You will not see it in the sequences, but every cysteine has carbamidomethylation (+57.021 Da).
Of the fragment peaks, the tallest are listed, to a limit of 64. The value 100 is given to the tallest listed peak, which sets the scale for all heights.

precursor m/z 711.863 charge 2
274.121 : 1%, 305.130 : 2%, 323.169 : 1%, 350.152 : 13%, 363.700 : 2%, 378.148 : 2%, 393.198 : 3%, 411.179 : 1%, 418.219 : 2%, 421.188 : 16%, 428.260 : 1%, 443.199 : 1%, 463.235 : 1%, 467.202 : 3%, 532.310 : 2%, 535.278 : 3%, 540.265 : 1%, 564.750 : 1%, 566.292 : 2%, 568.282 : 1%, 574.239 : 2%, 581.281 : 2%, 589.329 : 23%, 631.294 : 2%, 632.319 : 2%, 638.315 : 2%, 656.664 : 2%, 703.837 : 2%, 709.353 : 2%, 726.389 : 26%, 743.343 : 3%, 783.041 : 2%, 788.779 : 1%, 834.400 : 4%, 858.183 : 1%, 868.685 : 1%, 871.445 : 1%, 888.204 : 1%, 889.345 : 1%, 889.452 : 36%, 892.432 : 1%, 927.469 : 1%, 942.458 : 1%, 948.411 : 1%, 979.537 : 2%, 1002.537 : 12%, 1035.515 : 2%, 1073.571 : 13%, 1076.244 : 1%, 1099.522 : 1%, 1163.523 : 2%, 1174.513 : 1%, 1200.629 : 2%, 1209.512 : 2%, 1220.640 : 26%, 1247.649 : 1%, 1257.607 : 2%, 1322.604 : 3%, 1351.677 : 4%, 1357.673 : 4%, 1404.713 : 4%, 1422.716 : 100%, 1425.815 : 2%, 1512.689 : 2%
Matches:
  AMFAIYHGSQGLK [high, 99%]
Modifications: none; Molecular formula: C65H99N17O17S; Calculated mass: 1421.7126 Da; Share of listed intensity explained: 78%; Precursor neutral mass: 1421.711 Da
Assignments: y5 at 532.31; y6 at 589.33; y7 at 726.39; y7^2 at 363.70; y8 at 889.45; y9 at 1002.54; y10 at 1073.57; y11 at 1220.64; y12 at 1351.68; b3 at 350.15; b4 at 421.19; b7 at 834.40; b11 at 1163.52; y7-NH3 at 709.35; y8-H2O at 871.45; a4 at 393.20; parent at 1422.72; internal MFAI at 463.24

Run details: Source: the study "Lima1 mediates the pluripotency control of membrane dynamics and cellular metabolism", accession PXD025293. Derived from Mus musculus. Proximity-biotinylated lysates (1 mg) digested with LysC/trypsin; biotinylated peptides enriched with anti-biotin antibody beads; C18 Stage tips; nanoElute C18 90 min gradient; timsTOF Pro positive mode PASEF. Conditions of this sample: treatment: proximity-dependent biotinylation of Lima1 interactors; extract: anti-biotin antibody enrichment of biotinylated peptides. For digestion, trypsin was used. The instrument in this experiment was timsTOF Pro. Fragments with a clear isotope pattern were recalculated as singly charged ions.